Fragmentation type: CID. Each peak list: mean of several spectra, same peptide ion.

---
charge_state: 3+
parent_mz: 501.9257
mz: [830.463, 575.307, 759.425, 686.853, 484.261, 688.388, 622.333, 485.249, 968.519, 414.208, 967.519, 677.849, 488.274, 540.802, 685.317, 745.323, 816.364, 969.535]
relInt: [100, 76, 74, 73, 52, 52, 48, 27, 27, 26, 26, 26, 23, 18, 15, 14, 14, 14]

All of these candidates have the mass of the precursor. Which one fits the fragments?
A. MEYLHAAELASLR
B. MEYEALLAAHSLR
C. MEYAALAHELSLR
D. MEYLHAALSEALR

Answer: D
b and y ions matched to peaks: 10 for A, 3 for B, 3 for C and 12 for D.

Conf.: 0.99
Annotation:
414.208: int. YLH
484.261: y9 2+
485.249: int. YLHA
488.274: y4
540.802: y10 2+
575.307: y5
622.333: y11 2+
677.849: y12-H2O 2+
686.853: y12 2+
688.388: y6
745.323: b6
759.425: y7
816.364: b7
830.463: y8
967.519: y9
968.519: y9 isotope
969.535: y9 2nd isotope